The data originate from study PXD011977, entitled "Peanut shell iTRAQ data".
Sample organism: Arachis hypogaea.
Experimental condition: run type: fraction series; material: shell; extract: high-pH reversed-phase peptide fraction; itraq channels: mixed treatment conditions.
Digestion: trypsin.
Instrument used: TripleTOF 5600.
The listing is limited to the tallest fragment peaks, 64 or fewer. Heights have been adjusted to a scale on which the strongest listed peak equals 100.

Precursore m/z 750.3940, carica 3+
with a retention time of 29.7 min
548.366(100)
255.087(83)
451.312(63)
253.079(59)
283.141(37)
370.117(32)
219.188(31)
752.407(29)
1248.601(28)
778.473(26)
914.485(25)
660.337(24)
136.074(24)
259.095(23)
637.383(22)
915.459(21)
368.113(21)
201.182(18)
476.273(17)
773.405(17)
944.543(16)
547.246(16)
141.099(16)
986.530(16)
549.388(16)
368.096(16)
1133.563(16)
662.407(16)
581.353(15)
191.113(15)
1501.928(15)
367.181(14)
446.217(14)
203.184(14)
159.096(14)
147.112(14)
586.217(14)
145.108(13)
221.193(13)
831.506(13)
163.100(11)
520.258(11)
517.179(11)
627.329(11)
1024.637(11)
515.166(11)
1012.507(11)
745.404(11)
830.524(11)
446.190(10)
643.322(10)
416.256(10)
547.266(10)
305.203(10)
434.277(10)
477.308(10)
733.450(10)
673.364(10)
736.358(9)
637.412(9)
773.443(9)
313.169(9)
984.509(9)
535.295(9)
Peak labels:
mz,ion
548.366,y2+
451.312,y1+
660.337,b6+
136.074,Y immonium
773.405,b7+
944.543,y6+
547.246,b5+
662.407,y3+
1012.507,b9-NH3+
733.450,y4+
Best hit: TPNAYILQQFENPANPK[iTRAQ8plex] - firm
PTMs: an iTRAQ 8-plex tag on K17
Chemical formula: C95[13C]7H157N26[15N]O30
Calculated mass: 2248.1795 Da
Precursor mass error: -8.6 ppm
Matched intensity: 24%
Backbone bonds with an ion: 8 of 16
Neutral mass: 2248.160 Da
Residues whose order the peaks leave open: T1-Y5, Q8-E11, N12-P13